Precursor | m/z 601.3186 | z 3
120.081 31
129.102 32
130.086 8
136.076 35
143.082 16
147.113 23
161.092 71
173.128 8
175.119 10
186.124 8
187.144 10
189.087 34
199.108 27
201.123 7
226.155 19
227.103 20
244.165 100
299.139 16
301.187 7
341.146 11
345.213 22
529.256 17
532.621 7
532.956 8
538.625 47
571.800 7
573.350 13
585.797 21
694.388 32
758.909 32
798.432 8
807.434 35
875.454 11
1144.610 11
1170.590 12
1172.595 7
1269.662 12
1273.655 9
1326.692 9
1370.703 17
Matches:
- TSPENVQDRFALVTPK	90%
Elemental formula: C79H128N22O26; Monoisotopic mass: 1800.9370 Da; Precursor mass error: -1.7 ppm; Protein match: E3 SUMO-protein ligase RanBP2 (RANBP2, P49792); Residues: 1399-1414; Species: Homo sapiens; Neutral mass: 1800.934 Da; Order not shown by the fragments: T1-S2, N5-V13
Annotation: [(120.081, "Imm-F"), (129.102, "y1-H2O"), (130.086, "y1-NH3"), (147.113, "y1"), (161.092, "a2"), (173.128, "int. VT-CO"), (189.087, "b2"), (199.108, "int. TP"), (201.123, "int. VT"), (226.155, "y2-H2O"), (227.103, "int. PE"), (244.165, "y2"), (341.146, "int. PEN"), (345.213, "y3"), (538.625, "y14+++"), (694.388, "y12++"), (758.909, "y13++"), (798.432, "y14-H2O++"), (807.434, "y14++")]

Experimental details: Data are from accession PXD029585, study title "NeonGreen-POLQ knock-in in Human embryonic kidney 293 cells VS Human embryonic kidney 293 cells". The sample is from Homo sapiens. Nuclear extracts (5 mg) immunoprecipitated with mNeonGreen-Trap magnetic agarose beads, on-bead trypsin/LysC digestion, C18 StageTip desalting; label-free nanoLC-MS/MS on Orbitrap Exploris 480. Recorded for this sample: strain: HEK-293T; material: nuclear extract; extract: mNeonGreen-Trap immunoprecipitation. Digestion was done with trypsin. Note that the data were acquired on Orbitrap Exploris 480 with HCD fragmentation.